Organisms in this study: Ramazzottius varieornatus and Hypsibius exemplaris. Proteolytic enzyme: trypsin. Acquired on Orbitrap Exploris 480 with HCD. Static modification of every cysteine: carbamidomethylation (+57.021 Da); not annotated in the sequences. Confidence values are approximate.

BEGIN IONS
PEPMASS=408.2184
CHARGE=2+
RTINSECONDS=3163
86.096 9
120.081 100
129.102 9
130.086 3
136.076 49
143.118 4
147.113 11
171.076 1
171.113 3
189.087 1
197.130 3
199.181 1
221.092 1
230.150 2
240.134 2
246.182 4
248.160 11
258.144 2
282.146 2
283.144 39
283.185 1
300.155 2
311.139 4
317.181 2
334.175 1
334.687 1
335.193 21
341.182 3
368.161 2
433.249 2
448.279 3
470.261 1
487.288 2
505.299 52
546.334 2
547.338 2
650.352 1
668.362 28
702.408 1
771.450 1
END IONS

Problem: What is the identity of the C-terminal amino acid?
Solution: Lysine, i.e. K.

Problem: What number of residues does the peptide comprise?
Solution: 7 amino acid residues.

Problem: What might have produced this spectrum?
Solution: FYGISTK
Confidence: near certain, 99%

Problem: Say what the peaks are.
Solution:
147.113: y1
248.160: y2
335.193: y3
448.279: y4
505.299: y5
668.362: y6
334.687: y6++
311.139: b2
368.161: b3
129.102: y1-H2O
130.086: y1-NH3
230.150: y2-H2O
317.181: y3-H2O
487.288: y5-H2O
650.352: y6-H2O
283.144: a2
143.118: int. GI-CO
171.076: int. ST-H2O
171.113: int. GI
189.087: int. ST
221.092: int. YG
240.134: int. GIS-H2O
258.144: int. GIS
334.175: int. YGI
86.096: Imm-L/I
120.081: Imm-F
136.076: Imm-Y

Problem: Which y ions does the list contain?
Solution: y1, y2, y3, y4, y5 and y6.

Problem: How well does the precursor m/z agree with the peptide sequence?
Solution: Using the theoretical m/z of 408.2185, one obtains an error of -0.3 ppm.

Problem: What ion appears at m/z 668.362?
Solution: The peak at m/z 668.362 is the ion y6, which here means the last 6 residues (YGISTK), charge 1+.